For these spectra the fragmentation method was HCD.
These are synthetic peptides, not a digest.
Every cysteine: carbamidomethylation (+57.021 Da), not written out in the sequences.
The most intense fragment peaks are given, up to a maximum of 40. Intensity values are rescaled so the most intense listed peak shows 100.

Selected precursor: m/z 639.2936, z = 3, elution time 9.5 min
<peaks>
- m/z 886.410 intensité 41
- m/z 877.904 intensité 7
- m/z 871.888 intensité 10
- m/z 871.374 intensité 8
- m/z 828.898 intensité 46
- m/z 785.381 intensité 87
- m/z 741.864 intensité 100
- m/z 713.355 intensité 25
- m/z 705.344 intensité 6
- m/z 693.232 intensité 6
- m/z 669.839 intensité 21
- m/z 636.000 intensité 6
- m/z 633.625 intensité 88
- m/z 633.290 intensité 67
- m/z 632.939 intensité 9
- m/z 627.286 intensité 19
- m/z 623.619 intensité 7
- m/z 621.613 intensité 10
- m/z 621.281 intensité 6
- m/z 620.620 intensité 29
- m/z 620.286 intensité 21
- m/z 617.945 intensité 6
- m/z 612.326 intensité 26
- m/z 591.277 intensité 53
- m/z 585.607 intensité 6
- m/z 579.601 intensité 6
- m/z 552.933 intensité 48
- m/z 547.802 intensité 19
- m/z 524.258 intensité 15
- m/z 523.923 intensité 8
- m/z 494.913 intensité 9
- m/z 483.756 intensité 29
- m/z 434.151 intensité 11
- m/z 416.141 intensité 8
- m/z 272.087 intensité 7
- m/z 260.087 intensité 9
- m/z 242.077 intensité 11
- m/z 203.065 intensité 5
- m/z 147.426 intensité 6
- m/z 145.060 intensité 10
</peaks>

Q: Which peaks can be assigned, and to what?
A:
483.756: y8^2
547.802: y9^2 +K
612.326: y10^2 +E
669.839: y11^2 +D
713.355: y12^2 +S
741.864: y13^2 +G
785.381: y14^2 +S
828.898: y15^2 +S
552.933: y15^3
886.410: y16^2 +D
591.277: y16^3
620.286: y17^3 +S
145.060: b2 +GS
260.087: b3 +D
434.151: b5 +SS
693.232: b8 +GSD
871.374: b17^2
877.904: y16-17^2
242.077: b3-18
416.141: b5-18
633.290: precursor-18^3
203.065: int SD
620.620: y17^3 isotope
633.625: precursor-18^3 isotope

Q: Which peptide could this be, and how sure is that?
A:
- GSDSSGSDEKPCRVHAAR	99%